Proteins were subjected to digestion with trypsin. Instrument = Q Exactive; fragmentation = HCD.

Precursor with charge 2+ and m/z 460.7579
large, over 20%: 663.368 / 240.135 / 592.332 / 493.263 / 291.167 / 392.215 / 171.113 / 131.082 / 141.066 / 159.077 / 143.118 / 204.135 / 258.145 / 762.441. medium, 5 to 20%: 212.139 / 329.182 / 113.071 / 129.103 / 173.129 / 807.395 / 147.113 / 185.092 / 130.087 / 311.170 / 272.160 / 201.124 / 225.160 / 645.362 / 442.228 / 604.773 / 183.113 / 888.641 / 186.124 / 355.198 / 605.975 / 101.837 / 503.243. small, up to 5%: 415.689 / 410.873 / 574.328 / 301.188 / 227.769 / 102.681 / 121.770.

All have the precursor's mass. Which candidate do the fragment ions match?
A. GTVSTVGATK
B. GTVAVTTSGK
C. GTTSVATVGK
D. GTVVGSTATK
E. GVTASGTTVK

Candidate B: GTVAVTTSGK. How many b and y ions match? 5 for A, 11 for B, 4 for C, 5 for D and 5 for E.

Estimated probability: 99%
Marked peaks:
y1 +K: 147.113
y2 +G: 204.135
y3 +S: 291.167
y4 +T: 392.215
y5 +T: 493.263
y6 +V: 592.332
y7 +A: 663.368
y8 +V: 762.441
b2 +GT: 159.077
b3 +V: 258.145
b4 +A: 329.182
y1-H2O: 129.103
y1-NH3: 130.087
y2-H2O: 186.124
y7-H2O: 645.362
b2-H2O: 141.066
b3-H2O: 240.135
b4-H2O: 311.170
a2: 131.082
a4: 301.188
internal VA-CO: 143.118
internal VA: 171.113
internal TV-CO: 173.129
internal TV-H2O: 183.113
internal TV: 201.124
internal TVA: 272.160